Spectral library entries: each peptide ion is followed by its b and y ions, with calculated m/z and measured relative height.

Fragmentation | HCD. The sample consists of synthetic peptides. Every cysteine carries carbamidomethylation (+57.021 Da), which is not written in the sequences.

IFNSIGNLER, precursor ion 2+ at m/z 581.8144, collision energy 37
pico 175.119 intens. 62 "y(1)"
pico 261.160 intens. 38 "b(2)"
pico 304.162 intens. 8 "y(2)"
pico 351.201 intens. 13 "y(6)^2"
pico 531.289 intens. 10 "y(4)"
pico 588.310 intens. 100 "y(5)"
pico 701.394 intens. 31 "y(6)"
pico 788.426 intens. 45 "y(7)"
pico 902.469 intens. 78 "y(8)"
pico 1049.537 intens. 33 "y(9)"

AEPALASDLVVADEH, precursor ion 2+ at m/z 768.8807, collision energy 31
pico 156.077 intens. 51 "y(1)"
pico 201.087 intens. 27 "b(2)"
pico 285.119 intens. 27 "y(2)"
pico 298.140 intens. 13 "b(3)"
pico 369.177 intens. 25 "b(4)"
pico 400.146 intens. 26 "y(3)"
pico 471.183 intens. 55 "y(4)"
pico 482.261 intens. 24 "b(5)"
pico 553.298 intens. 12 "b(6)"
pico 570.252 intens. 54 "y(5)"
pico 584.796 intens. 2 "y(11)^2"
pico 668.841 intens. 100 "y(13)^2"
pico 755.357 intens. 2 "b(8)"
pico 782.404 intens. 21 "y(7)"
pico 868.441 intens. 3 "b(9)"
pico 897.431 intens. 21 "y(8)"
pico 984.463 intens. 62 "y(9)"
pico 1055.500 intens. 75 "y(10)"
pico 1168.584 intens. 41 "y(11)"
pico 1239.622 intens. 15 "y(12)"
pico 1336.674 intens. 14 "y(13)"

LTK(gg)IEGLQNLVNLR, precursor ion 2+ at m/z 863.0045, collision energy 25
pico 175.119 intens. 11 "y(1)"
pico 215.139 intens. 2 "b(2)"
pico 288.203 intens. 9 "y(2)"
pico 402.246 intens. 35 "y(3)"
pico 457.277 intens. 38 "b(3)"
pico 501.314 intens. 23 "y(4)"
pico 570.361 intens. 36 "b(4)"
pico 614.398 intens. 10 "y(5)"
pico 699.404 intens. 30 "b(5)"
pico 728.441 intens. 25 "y(6)"
pico 755.939 intens. 72 "y(12)^2"
pico 756.425 intens. 35 "b(6)"
pico 806.462 intens. 37 "y(13)^2"
pico 856.500 intens. 36 "y(7)"
pico 869.509 intens. 18 "b(7)"
pico 969.584 intens. 13 "y(8)"
pico 997.568 intens. 12 "b(8)"
pico 1026.605 intens. 80 "y(9)"
pico 1111.611 intens. 4 "b(9)"
pico 1155.648 intens. 100 "y(10)"
pico 1224.695 intens. 11 "b(10)"
pico 1268.732 intens. 60 "y(11)"
pico 1323.763 intens. 16 "b(11)"
pico 1437.806 intens. 5 "b(12)"
pico 1510.870 intens. 3 "y(12)"
pico 1550.890 intens. 6 "b(13)"

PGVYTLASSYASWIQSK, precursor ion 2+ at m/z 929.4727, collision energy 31
pico 147.113 intens. 9 "y(1)"
pico 155.081 intens. 75 "b(2)"
pico 234.145 intens. 23 "y(2)"
pico 254.150 intens. 100 "b(3)"
pico 362.203 intens. 31 "y(3)"
pico 417.213 intens. 29 "b(4)"
pico 475.287 intens. 37 "y(4)"
pico 518.261 intens. 19 "b(5)"
pico 631.345 intens. 12 "b(6)"
pico 661.367 intens. 18 "y(5)"
pico 702.382 intens. 12 "b(7)"
pico 748.399 intens. 27 "y(6)"
pico 789.414 intens. 7 "b(8)"
pico 819.436 intens. 21 "y(7)"
pico 982.499 intens. 15 "y(8)"
pico 1039.510 intens. 3 "b(10)"
pico 1069.531 intens. 18 "y(9)"
pico 1110.547 intens. 3 "b(11)"
pico 1156.563 intens. 43 "y(10)"
pico 1197.579 intens. 4 "b(12)"
pico 1227.600 intens. 47 "y(11)"
pico 1340.684 intens. 22 "y(12)"
pico 1383.658 intens. 2 "b(13)"
pico 1441.732 intens. 20 "y(13)"
pico 1604.796 intens. 10 "y(14)"

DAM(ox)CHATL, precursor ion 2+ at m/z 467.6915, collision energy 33
pico 132.102 intens. 100 "y(1)"
pico 187.071 intens. 94 "b(2)"
pico 233.150 intens. 66 "y(2)"
pico 316.102 intens. 34 "b(5)^2"
pico 334.107 intens. 31 "b(3)"
pico 351.620 intens. 9 "b(6)^2"
pico 374.659 intens. 11 "y(6)^2"
pico 402.144 intens. 6 "b(7)^2"
pico 410.178 intens. 6 "y(7)^2"
pico 441.246 intens. 43 "y(4)"
pico 494.137 intens. 6 "b(4)"
pico 601.276 intens. 49 "y(5)"
pico 631.196 intens. 40 "b(5)"
pico 702.233 intens. 43 "b(6)"
pico 748.312 intens. 66 "y(6)"
pico 803.281 intens. 26 "b(7)"
pico 819.349 intens. 6 "y(7)"

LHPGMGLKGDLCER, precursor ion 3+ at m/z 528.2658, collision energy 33
pico 175.119 intens. 4 "y(1)"
pico 251.150 intens. 51 "b(2)"
pico 439.213 intens. 3 "y(7)^2"
pico 464.192 intens. 2 "y(3)"
pico 524.266 intens. 3 "y(9)^2"
pico 577.276 intens. 10 "y(4)"
pico 589.786 intens. 5 "y(10)^2"
pico 593.286 intens. 2 "b(6)"
pico 618.297 intens. 10 "y(11)^2"
pico 666.824 intens. 100 "y(12)^2"
pico 692.303 intens. 3 "y(5)"
pico 706.370 intens. 1 "b(7)"
pico 749.325 intens. 28 "y(6)"
pico 877.420 intens. 14 "y(7)"
pico 990.504 intens. 2 "y(8)"
pico 1047.525 intens. 6 "y(9)"
pico 1235.587 intens. 2 "y(11)"

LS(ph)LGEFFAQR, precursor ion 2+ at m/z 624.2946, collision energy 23
pico 175.119 intens. 17 "y(1)"
pico 281.090 intens. 40 "b(2)"
pico 303.178 intens. 18 "y(2)"
pico 374.215 intens. 41 "y(3)"
pico 394.174 intens. 6 "b(3)"
pico 451.195 intens. 7 "b(4)"
pico 484.253 intens. 14 "y(8)^2"
pico 521.283 intens. 70 "y(4)"
pico 580.238 intens. 18 "b(5)"
pico 668.352 intens. 99 "y(5)"
pico 797.394 intens. 31 "y(6)"
pico 854.416 intens. 100 "y(7)"
pico 967.500 intens. 45 "y(8)"
pico 1134.498 intens. 14 "y(9)"

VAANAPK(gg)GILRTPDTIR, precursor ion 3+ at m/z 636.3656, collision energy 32
pico 171.113 intens. 25 "b(2)"
pico 175.119 intens. 7 "y(1)"
pico 242.150 intens. 5 "b(3)"
pico 288.203 intens. 1 "y(2)"
pico 356.193 intens. 3 "b(4)"
pico 389.251 intens. 18 "y(3)"
pico 427.230 intens. 3 "b(5)"
pico 429.743 intens. 1 "y(7)^2"
pico 486.285 intens. 2 "y(8)^2"
pico 571.338 intens. 9 "y(10)^2"
pico 601.330 intens. 4 "y(5)"
pico 692.407 intens. 5 "y(11)^2"
pico 702.378 intens. 3 "y(6)"
pico 740.933 intens. 100 "y(12)^2"
pico 776.452 intens. 43 "y(13)^2"
pico 833.473 intens. 42 "y(14)^2"
pico 868.992 intens. 55 "y(15)^2"
pico 904.510 intens. 24 "y(16)^2"

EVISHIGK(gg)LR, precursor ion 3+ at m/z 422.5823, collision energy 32
pico 175.119 intens. 8 "y(1)"
pico 229.118 intens. 2 "b(2)"
pico 265.674 intens. 1 "y(3)^2"
pico 288.203 intens. 7 "y(2)"
pico 350.727 intens. 1 "y(5)^2"
pico 419.256 intens. 51 "y(6)^2"
pico 462.772 intens. 57 "y(7)^2"
pico 519.314 intens. 23 "y(8)^2"
pico 530.341 intens. 18 "y(3)"
pico 568.849 intens. 2 "y(9)^2"
pico 587.362 intens. 100 "y(4)"
pico 700.446 intens. 84 "y(5)"
pico 837.505 intens. 7 "y(6)"
pico 924.537 intens. 6 "y(7)"

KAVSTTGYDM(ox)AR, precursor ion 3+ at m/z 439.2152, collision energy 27
pico 175.119 intens. 5 "y(1)"
pico 200.139 intens. 2 "b(2)"
pico 246.156 intens. 11 "y(2)"
pico 254.613 intens. 7 "y(4)^2"
pico 299.208 intens. 8 "b(3)"
pico 336.145 intens. 17 "y(5)^2"
pico 364.655 intens. 4 "y(6)^2"
pico 386.240 intens. 5 "b(4)"
pico 393.191 intens. 25 "y(3)"
pico 415.179 intens. 6 "y(7)^2"
pico 487.287 intens. 20 "b(5)"
pico 508.218 intens. 100 "y(4)"
pico 509.219 intens. 19 "y(9)^2"
pico 588.335 intens. 9 "b(6)"
pico 645.357 intens. 39 "b(7)"
pico 671.282 intens. 35 "y(5)"
pico 728.303 intens. 62 "y(6)"
pico 808.420 intens. 3 "b(8)"
pico 829.351 intens. 6 "y(7)"
pico 923.447 intens. 2 "b(9)"

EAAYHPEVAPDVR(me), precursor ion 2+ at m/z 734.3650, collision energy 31
pico 189.135 intens. 7 "y(1)"
pico 201.087 intens. 3 "b(2)"
pico 272.124 intens. 8 "b(3)"
pico 288.203 intens. 79 "y(2)"
pico 435.187 intens. 1 "b(4)"
pico 448.745 intens. 4 "y(8)^2"
pico 500.283 intens. 1 "y(4)"
pico 517.275 intens. 12 "y(9)^2"
pico 571.320 intens. 4 "y(5)"
pico 572.246 intens. 31 "b(5)"
pico 598.807 intens. 2 "y(10)^2"
pico 634.325 intens. 2 "y(11)^2"
pico 669.844 intens. 5 "y(12)^2"
pico 670.388 intens. 5 "y(6)"
pico 798.342 intens. 2 "b(7)"
pico 799.431 intens. 4 "y(7)"
pico 896.484 intens. 100 "y(8)"
pico 968.447 intens. 6 "b(9)"
pico 1033.542 intens. 10 "y(9)"
pico 1180.527 intens. 21 "b(11)"

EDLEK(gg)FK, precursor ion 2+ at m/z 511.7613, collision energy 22
pico 147.113 intens. 35 "y(1)"
pico 245.077 intens. 45 "b(2)"
pico 294.181 intens. 79 "y(2)"
pico 333.184 intens. 5 "y(4)^2"
pico 358.161 intens. 17 "b(3)"
pico 389.727 intens. 41 "y(5)^2"
pico 447.240 intens. 10 "y(6)^2"
pico 487.203 intens. 8 "b(4)"
pico 536.319 intens. 100 "y(3)"
pico 665.362 intens. 95 "y(4)"
pico 729.341 intens. 11 "b(5)"
pico 778.446 intens. 73 "y(5)"
pico 876.410 intens. 13 "b(6)"
pico 893.473 intens. 14 "y(6)"

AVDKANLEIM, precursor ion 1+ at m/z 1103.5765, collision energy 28
pico 171.113 intens. 6 "b(2)"
pico 286.140 intens. 9 "b(3)"
pico 414.235 intens. 25 "b(4)"
pico 485.272 intens. 68 "b(5)"
pico 599.315 intens. 51 "b(6)"
pico 712.399 intens. 88 "b(7)"
pico 818.444 intens. 12 "y(7)"
pico 841.441 intens. 96 "b(8)"
pico 933.471 intens. 18 "y(8)"
pico 954.525 intens. 100 "b(9)"

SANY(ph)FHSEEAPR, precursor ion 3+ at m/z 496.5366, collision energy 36
pico 159.076 intens. 29 "b(2)"
pico 175.119 intens. 12 "y(1)"
pico 272.172 intens. 26 "y(2)"
pico 343.209 intens. 29 "y(3)"
pico 413.196 intens. 33 "y(7)^2"
pico 472.251 intens. 23 "y(4)"
pico 486.730 intens. 9 "y(8)^2"
pico 516.149 intens. 2 "b(4)"
pico 601.294 intens. 25 "y(5)"
pico 608.245 intens. 22 "y(9)^2"
pico 657.245 intens. 3 "b(11)^2"
pico 665.267 intens. 17 "y(10)^2"
pico 688.326 intens. 100 "y(6)"
pico 700.785 intens. 3 "y(11)^2"
pico 825.385 intens. 50 "y(7)"
pico 972.453 intens. 21 "y(8)"
pico 1215.483 intens. 1 "y(9)"